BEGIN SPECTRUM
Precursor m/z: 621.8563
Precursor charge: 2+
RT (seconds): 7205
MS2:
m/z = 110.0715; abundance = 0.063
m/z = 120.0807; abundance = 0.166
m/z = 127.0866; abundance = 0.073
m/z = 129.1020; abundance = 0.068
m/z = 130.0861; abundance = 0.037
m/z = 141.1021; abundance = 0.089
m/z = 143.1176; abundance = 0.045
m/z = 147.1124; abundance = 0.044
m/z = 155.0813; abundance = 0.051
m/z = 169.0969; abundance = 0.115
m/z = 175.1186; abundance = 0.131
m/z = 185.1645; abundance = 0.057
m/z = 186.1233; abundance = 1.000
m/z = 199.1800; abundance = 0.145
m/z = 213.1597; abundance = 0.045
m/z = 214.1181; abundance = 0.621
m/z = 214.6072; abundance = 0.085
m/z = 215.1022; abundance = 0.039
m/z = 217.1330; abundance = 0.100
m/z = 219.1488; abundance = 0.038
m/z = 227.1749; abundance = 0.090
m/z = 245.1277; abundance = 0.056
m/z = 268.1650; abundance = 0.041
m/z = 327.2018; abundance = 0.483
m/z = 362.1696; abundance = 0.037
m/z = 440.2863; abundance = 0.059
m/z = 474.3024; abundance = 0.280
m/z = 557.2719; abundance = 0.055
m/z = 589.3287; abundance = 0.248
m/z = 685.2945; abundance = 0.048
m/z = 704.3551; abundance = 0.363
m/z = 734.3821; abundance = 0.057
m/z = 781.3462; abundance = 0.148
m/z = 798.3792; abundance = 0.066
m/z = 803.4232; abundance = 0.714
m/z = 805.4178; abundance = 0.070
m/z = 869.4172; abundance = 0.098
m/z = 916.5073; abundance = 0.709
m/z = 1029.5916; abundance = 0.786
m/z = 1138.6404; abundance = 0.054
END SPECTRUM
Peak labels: 175.1186 [y1 +R] | 474.3024 [y4 +SIV] | 589.3287 [y5 +D] | 704.3551 [y6 +D] | 803.4232 [y7 +V] | 916.5073 [y8 +L] | 1029.5916 [y9 +L] | 214.1181 [b2 +NV] | 327.2018 [b3 +L] | 440.2863 [b4 +L] | 186.1233 [a2] | 185.1645 [VL-CO internal] | 199.1800 [LL-CO internal] | 213.1597 [VL internal] | 215.1022 [VD internal] | 227.1749 [LL internal]
First choice: NVLLVDDSIVR (high)
Formula: C54H95N15O18 | Theoretical neutral mass: 1241.6980 Da | Matched intensity: 77% | Cleavages seen: 7 of 10 | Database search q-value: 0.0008 | Neutral mass: 1241.698 Da

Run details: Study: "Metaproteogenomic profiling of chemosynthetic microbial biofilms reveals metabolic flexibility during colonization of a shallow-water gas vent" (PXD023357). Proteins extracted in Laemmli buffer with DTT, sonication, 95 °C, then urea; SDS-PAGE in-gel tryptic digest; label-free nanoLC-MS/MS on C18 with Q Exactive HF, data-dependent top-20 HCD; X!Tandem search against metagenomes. Sample details: organism: microbial mat metagenome (Epsilon- and Gammaproteobacteria); material: filamentous microbial biofilm; setting: shallow-water marine gas vent, about 3 m depth; extract: total protein, Laemmli buffer and urea, in-gel trypsin digest; method: label-free nanoLC-MS/MS, C18, Q Exactive HF, data-dependent acquisition. Protein digestion was performed with trypsin.